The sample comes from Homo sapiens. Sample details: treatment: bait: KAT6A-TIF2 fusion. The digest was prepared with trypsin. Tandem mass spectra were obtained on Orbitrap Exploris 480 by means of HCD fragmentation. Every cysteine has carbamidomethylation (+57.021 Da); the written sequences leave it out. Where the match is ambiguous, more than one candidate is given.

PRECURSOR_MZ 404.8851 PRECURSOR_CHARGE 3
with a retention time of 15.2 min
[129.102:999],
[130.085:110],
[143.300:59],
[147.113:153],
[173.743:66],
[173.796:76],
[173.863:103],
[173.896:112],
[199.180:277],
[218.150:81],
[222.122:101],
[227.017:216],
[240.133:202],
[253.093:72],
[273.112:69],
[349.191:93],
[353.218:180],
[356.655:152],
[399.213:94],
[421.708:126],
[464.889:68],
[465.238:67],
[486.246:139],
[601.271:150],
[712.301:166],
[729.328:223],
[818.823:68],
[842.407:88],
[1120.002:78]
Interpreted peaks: 147.11 is y1 +K, 218.15 is y2 +A, 349.19 is y3 +M, 486.25 is y4 +H, 601.27 is y5 +D, 729.33 is y6 +Q, 842.41 is y7 +I, 421.71 is y7++, 129.10 is y1-H2O, 130.09 is y1-NH3, 712.30 is y6-NH3, 356.66 is y6-NH3++, 240.13 is b2-H2O, 353.22 is b3-H2O, 399.21 is precursor-NH3+++, 253.09 is internal DH
Assignment: EKLIQDHMAK
P(correct): 99%
Next best: nothing close
Modified residues: none
Mass error: +0.2 ppm
Backbone bonds with an ion: 7 of 9
Protein: Histone acetyltransferase KAT6A (KAT6A, Q92794)
Residues: 750-759
Taxon: Homo sapiens
Residues whose order the peaks leave open: E1-L3